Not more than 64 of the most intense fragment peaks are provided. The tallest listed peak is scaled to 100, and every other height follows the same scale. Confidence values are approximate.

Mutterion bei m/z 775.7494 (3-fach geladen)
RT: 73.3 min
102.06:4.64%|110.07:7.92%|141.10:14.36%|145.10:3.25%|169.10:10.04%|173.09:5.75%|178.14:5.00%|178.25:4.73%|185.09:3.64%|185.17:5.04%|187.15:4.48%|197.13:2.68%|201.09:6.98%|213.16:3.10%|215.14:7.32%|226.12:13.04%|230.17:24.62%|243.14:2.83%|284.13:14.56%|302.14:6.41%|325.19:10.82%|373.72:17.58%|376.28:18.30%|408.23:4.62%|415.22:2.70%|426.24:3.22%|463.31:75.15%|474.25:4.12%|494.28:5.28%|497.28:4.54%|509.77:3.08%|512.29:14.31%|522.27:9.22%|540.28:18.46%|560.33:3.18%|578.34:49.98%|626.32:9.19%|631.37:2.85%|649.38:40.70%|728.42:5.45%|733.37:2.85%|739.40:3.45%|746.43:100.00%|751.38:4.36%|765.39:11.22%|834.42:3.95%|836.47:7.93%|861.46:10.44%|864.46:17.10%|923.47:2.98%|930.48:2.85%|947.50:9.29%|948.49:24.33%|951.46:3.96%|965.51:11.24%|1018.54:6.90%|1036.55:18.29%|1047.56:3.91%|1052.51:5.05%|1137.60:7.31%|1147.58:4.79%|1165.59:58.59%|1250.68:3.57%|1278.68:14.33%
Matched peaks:
376.28  y1 +K[+229.1629]
463.31  y2 +S
578.34  y3 +D
649.38  y4 +A
325.19  y4++
746.43  y5 +P
373.72  y5++
861.46  y6 +D
948.49  y7 +S
1047.56  y8 +V
215.14  b2 +LT
540.28  b5 +TSH
765.39  b7 +PQ
864.46  b8 +V
965.51  b9 +T
1036.55  b10 +A
1165.59  b11 +E
1278.68  b12 +L
560.33  y3-H2O
631.37  y4-H2O
728.42  y5-H2O
930.48  y7-H2O
197.13  b2-H2O
522.27  b5-H2O
947.50  b9-H2O
474.25  b9-H2O++
1018.54  b10-H2O
509.77  b10-H2O++
1147.58  b11-H2O
187.15  a2
512.29  a5
836.47  a8
1137.60  a11
1250.68  a12
141.10  int. PA-CO
145.10  int. TA-CO
169.10  int. PA
173.09  int. TA
185.17  int. LV-CO
201.09  int. AE
213.16  int. LV
226.12  int. PQ
243.14  int. EL
284.13  int. DPA
302.14  int. TAE
415.22  int. TAEL
426.24  int. PQVT
497.28  int. PQVTA
626.32  int. PQVTAE
102.06  imm E
110.07  imm H
230.17  intact tag
Candidates, best first:
1) LTTSHPQVTAELVSDPADSK[+229.1629], very strong, 99%
Calculated mass: 2324.2063 Da
Matched intensity: 94%
Cleavages seen: 15 of 19
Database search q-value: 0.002
Species: Desulfitobacterium hafniense
Observed mass: 2324.226 Da
Residues whose order the peaks leave open: L1-T2, T3-H5, P6-Q7

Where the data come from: In terms of species, the sample is from Desulfitobacterium hafniense DCB-2. The sample: strain: DCB-2; material: cells; extract: OFF-Gel peptide fraction; fraction: 02. The sample was digested using trypsin. The peptide ions were fragmented by HCD; the mass spectrometer was Orbitrap Fusion Lumos.